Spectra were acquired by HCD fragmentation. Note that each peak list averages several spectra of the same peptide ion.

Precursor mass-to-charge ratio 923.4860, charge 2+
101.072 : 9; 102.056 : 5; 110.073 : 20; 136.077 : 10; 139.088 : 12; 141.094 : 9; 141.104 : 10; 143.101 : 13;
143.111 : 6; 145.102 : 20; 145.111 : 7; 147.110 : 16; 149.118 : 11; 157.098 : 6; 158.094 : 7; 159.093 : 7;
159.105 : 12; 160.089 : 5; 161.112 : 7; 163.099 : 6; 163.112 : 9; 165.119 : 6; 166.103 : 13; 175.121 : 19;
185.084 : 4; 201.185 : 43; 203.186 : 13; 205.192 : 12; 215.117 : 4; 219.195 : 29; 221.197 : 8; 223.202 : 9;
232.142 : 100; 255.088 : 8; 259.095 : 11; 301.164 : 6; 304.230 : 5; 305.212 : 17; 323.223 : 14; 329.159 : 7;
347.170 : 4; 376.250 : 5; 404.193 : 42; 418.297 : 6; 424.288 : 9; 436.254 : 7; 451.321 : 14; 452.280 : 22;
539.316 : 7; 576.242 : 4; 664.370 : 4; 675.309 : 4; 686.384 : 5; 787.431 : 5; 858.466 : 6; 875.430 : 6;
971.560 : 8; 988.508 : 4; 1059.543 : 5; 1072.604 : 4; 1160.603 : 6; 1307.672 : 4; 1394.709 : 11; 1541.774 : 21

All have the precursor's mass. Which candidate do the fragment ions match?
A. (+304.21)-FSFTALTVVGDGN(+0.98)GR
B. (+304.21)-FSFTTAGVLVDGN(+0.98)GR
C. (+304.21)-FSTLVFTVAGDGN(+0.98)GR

A = (+304.21)-FSFTALTVVGDGN(+0.98)GR.

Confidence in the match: very strong, 99%
Peak assignments:
y1-NH3+	158.094
y1+	175.121
y2-NH3+	215.117
y2+	232.142
tag ion	305.212
y7-H2O++	329.159
y3+	347.170
y4+	404.193
a1+	424.288
b1+	452.280
b2+	539.316
y6+	576.242
y7+	675.309
b3+	686.384
b4+	787.431
b5+	858.466
y9+	875.430
b6+	971.560
y10+	988.508
y11+	1059.543
b7+	1072.604
y12+	1160.603
y13+	1307.672
y14+	1394.709